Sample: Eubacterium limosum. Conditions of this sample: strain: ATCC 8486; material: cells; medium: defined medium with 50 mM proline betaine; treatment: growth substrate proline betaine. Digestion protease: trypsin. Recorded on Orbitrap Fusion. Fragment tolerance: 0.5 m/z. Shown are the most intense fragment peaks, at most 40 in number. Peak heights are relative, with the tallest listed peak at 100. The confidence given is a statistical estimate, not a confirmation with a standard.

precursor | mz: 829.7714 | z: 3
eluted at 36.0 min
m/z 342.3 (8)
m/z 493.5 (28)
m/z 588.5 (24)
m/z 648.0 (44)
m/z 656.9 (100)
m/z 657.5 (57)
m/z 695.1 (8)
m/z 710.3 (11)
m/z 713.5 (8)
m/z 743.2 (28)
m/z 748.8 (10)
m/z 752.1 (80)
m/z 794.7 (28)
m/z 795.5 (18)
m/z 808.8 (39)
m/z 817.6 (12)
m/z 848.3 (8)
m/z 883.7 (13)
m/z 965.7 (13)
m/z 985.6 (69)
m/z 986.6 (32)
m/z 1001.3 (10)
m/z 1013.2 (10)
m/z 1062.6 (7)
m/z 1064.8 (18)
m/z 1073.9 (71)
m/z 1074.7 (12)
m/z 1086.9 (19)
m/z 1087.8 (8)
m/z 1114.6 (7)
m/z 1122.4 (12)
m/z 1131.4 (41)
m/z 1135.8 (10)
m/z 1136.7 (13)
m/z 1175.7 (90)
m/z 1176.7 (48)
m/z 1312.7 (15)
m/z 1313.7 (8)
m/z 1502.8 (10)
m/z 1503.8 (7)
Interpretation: LLDPPLHEFLPTEPEDIEALAK
Probability correct: 90%
PTMs: none; Molecular formula: C115H179N25O36; Cleavages seen: 7 of 21; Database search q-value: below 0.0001; Precursor neutral mass: 2486.292 Da
Ions assigned: 656.9 -> y12 2+ | 1175.7 -> b10 | 752.1 -> b13 2+ | 1073.9 -> y19 2+ | 985.6 -> y9 | 1176.7 -> b10 iso1 | 648.0 -> y12-H2O 2+ | 1131.4 -> y20 2+ | 986.6 -> y9 iso1 | 743.2 -> b13-H2O 2+ | 493.5 -> y9 2+ | 588.5 -> b10 2+ | 1064.8 -> y19-H2O 2+ | 1312.7 -> y12 | 1122.4 -> y20-H2O 2+ | 1135.8 -> b20 2+ | 1502.8 -> b13 | 1313.7 -> y12 iso1 | 713.5 -> y13 2+ | 342.3 -> b3 | 1503.8 -> b13 iso1 | 1114.6 -> y10 | 1062.6 -> b9